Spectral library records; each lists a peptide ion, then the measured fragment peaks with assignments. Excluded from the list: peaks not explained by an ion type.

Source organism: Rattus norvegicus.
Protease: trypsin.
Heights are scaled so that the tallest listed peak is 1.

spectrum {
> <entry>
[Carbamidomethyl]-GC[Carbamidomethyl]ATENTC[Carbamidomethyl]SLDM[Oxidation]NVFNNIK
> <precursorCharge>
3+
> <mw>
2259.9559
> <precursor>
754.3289
| idx | m/z | RelativeIntensity | assignment |
| ----- | ----- | ----- | ----- |
| 1 | 102.056 | 0.279 | immonium E |
| 2 | 120.081 | 0.720 | immonium F |
| 3 | 129.102 | 0.955 | y1-H2O |
| 4 | 130.087 | 0.521 | y1-NH3 |
| 5 | 133.043 | 0.774 | immonium C(cam) |
| 6 | 147.113 | 0.869 | y1 |
| 7 | 247.086 | 0.296 | a2 |
| 8 | 260.197 | 0.316 | y2 |
| 9 | 275.081 | 0.972 | b2 |
| 10 | 346.118 | 0.363 | b3 |
| 11 | 374.240 | 0.320 | y3 |
| 12 | 376.163 | 0.624 | int FNN |
| 13 | 377.113 | 0.255 | int DM[Oxidation]N |
| 14 | 429.155 | 0.305 | b4-H2O |
| 15 | 447.166 | 0.259 | b4 |
| 16 | 488.283 | 0.488 | y4 |
| 17 | 558.199 | 0.239 | b5-H2O |
| 18 | 576.208 | 0.261 | b5 |
| 19 | 635.352 | 1.000 | y5 |
}
Estimated confidence: good

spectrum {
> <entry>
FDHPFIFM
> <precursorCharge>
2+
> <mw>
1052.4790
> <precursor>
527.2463
| idx | m/z | RelativeIntensity | assignment |
| ----- | ----- | ----- | ----- |
| 1 | 104.053 | 0.121 | immonium M |
| 2 | 110.072 | 0.286 | immonium H |
| 3 | 120.081 | 1.000 | immonium F |
| 4 | 150.058 | 0.282 | y1 |
| 5 | 217.133 | 0.035 | int PF-CO |
| 6 | 235.118 | 0.053 | int HP |
| 7 | 245.128 | 0.085 | int PF |
| 8 | 297.126 | 0.063 | y2 |
| 9 | 382.150 | 0.089 | b3-H2O |
| 10 | 400.161 | 0.242 | b3 |
| 11 | 497.213 | 0.058 | b4 |
| 12 | 616.286 | 0.058 | a5 |
| 13 | 644.284 | 0.108 | b5 |
}
Estimated confidence: firm